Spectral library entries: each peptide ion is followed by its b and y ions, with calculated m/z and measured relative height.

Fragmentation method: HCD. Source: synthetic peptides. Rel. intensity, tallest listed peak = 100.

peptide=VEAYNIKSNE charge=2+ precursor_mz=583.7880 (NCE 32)
* {148.060, 7} (y1)
* {229.118, 100} (b2)
* {262.103, 4} (y2)
* {300.155, 34} (b3)
* {463.219, 2} (b4)
* {477.230, 53} (y4)
* {590.314, 21} (y5)
* {690.346, 3} (b6)
* {704.357, 31} (y6)
* {867.421, 19} (y7)
* {938.458, 37} (y8)
* {1067.500, 9} (y9)

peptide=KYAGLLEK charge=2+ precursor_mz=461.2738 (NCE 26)
* {147.113, 18} (y1)
* {276.155, 11} (y2)
* {292.166, 6} (b2)
* {363.203, 2} (b3)
* {389.239, 8} (y3)
* {502.324, 2} (y4)
* {533.308, 6} (b5)
* {559.345, 15} (y5)
* {630.382, 68} (y6)
* {646.392, 8} (b6)
* {775.435, 13} (b7)
* {793.445, 100} (y7)

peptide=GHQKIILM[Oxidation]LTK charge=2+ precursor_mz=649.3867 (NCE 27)
* {147.113, 23} (y1)
* {195.088, 100} (b2)
* {248.160, 23} (y2)
* {323.146, 54} (b3)
* {361.245, 15} (y3)
* {451.241, 15} (b4)
* {469.268, 8} (b8++)
* {508.280, 15} (y4)
* {525.810, 15} (b9++)
* {552.346, 8} (y9++)
* {564.325, 23} (b5)
* {576.334, 15} (b10++)
* {620.876, 15} (y10++)
* {621.364, 23} (y5)
* {677.409, 15} (b6)
* {734.448, 31} (y6)
* {790.493, 8} (b7)
* {847.532, 31} (y7)
* {975.627, 46} (y8)
* {1050.613, 8} (b9)
* {1103.686, 54} (y9)